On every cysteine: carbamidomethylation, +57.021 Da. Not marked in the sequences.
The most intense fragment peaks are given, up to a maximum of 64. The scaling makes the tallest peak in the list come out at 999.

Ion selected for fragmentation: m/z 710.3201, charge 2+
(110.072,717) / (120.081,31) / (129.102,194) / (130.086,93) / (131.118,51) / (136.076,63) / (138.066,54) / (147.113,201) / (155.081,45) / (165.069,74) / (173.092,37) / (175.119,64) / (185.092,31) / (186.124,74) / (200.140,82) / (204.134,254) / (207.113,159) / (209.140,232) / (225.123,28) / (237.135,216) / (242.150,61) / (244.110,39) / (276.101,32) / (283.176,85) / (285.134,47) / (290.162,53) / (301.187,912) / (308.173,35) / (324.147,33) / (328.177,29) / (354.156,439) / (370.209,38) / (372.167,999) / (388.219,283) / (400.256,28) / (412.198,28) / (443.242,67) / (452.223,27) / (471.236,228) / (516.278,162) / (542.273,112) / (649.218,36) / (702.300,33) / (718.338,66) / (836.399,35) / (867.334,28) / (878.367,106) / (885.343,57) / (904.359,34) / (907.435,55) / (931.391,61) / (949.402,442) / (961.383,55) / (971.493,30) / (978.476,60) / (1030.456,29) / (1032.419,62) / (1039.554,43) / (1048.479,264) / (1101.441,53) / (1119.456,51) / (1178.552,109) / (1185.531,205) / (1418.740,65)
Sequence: SFHVACSDGASPGK (prob. 99%)
Chemical formula: C59H90N18O21S
Theoretical neutral mass: 1418.6249 Da
Explained intensity: 85%
Bonds covered: 11 of 13
What each peak is: 372.17 = b3 | 301.19 = y3 | 110.07 = Imm-H | 949.40 = y10 | 354.16 = b3-H2O | 388.22 = y4 | 1048.48 = y11 | 204.13 = y2 | 209.14 = int(HV-CO) | 471.24 = b4 | 237.14 = int(HV) | 1185.53 = y12 | 147.11 = y1 | 129.10 = y1-H2O | 516.28 = y6 | 207.11 = a2 | 542.27 = b5 | 878.37 = y9 | 130.09 = y1-NH3 | 283.18 = y3-H2O | 186.12 = y2-H2O | 443.24 = a4 | 718.34 = y8 | 1032.42 = b10 | 931.39 = y10-H2O | 961.38 = b9 | 1101.44 = b11-H2O | 1119.46 = b11 | 285.13 = int(FH) | 155.08 = int(PG) | 370.21 = y4-H2O | 308.17 = int(HVA) | 904.36 = b8 | 702.30 = b6 | 185.09 = int(SP) | 120.08 = Imm-F | 1030.46 = y11-H2O

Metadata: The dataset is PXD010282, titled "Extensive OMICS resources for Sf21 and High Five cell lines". The study's record names Spodoptera frugiperda and Trichoplusia ni. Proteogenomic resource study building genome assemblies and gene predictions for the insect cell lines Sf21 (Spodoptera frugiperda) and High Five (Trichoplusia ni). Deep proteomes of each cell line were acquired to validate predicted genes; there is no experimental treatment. The digesting enzyme was trypsin. Fragment peaks have been charge-reduced to 1+ wherever their charge could be determined.